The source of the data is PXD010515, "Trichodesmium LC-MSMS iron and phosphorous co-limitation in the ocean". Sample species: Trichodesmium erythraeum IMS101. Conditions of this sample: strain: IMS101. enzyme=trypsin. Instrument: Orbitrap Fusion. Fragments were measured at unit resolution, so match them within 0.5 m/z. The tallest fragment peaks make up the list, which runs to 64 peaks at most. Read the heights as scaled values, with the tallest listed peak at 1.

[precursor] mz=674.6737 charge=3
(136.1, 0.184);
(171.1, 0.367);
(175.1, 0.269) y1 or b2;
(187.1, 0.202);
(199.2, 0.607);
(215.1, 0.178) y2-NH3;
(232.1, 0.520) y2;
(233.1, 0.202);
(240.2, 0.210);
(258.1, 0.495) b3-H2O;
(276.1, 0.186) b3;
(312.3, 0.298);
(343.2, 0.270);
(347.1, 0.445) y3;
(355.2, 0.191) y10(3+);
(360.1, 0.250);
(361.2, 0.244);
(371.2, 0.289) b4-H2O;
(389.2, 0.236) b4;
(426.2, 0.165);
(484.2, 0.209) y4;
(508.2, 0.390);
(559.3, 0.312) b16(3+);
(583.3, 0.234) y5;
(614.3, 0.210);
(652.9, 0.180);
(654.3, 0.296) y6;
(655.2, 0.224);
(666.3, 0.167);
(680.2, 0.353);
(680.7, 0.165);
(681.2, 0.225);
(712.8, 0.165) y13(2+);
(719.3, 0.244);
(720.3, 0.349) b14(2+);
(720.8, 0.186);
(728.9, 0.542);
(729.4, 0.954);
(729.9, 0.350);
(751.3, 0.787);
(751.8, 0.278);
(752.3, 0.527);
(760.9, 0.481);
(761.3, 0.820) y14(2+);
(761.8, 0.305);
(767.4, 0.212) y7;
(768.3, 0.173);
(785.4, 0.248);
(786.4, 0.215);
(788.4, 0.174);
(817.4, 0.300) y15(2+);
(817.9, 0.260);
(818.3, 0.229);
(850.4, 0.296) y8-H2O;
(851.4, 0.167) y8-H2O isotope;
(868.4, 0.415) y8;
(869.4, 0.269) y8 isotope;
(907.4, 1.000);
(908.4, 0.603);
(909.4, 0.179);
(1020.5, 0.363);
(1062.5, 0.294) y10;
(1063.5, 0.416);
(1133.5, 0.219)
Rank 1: SSTIIPDM[Oxidation]VGHTIAVHN[Deamidated]GR (secure)
Mods: oxidation on M8 and deamidation on N17 | Molecular formula: C85H140N26O29S | Monoisotopic mass: 2021.0000 Da | Share of listed intensity explained: 34% | Bonds covered: 12 of 18 | From protein: Small ribosomal subunit protein uS19 (rpsS, Q110B1)